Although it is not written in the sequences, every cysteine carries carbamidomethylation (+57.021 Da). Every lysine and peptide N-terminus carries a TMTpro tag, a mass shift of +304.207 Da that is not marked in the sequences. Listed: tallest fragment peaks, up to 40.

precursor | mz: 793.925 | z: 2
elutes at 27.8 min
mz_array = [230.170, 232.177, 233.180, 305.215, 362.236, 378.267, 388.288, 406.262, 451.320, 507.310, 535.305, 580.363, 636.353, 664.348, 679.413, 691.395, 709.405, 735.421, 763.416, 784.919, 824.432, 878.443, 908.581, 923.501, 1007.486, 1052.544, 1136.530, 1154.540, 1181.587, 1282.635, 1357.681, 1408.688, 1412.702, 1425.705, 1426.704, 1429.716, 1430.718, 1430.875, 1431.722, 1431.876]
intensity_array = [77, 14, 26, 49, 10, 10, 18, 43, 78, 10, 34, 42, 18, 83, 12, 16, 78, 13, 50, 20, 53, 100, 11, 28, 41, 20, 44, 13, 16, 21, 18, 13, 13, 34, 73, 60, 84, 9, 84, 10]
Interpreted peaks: y1 = 451.32, y2 = 580.36, y3 = 709.41, y4 = 824.43, y5 = 923.50, y6 = 1052.54, y7 = 1181.59, b1 = 406.26, b2 = 535.31, b3 = 664.35, b4 = 763.42, b5 = 878.44, b6 = 1007.49, b7 = 1136.53, y3-18 = 691.40, a1 = 378.27, a2 = 507.31, a3 = 636.35, a4 = 735.42, parent-18^2 = 784.92, tag ion = 305.22
Best match: TEEVDEEK
Certainty: secure
Modified residues: only the fixed ones
Theoretical neutral mass: 1585.8332 Da
Bonds covered: 7 of 7
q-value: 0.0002
Protein: Tyrosine-protein kinase BAZ1B (BAZ1B, Q9UIG0)
Protein's organism: Homo sapiens
Stretches of unproven order: none

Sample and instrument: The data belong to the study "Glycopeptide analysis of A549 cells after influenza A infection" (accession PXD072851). Sample conditions: organism: Homo sapiens; influenza A virus; strain: A549; material: cells; fraction: F13. Cleavage enzyme: trypsin. Precursors were fragmented using HCD.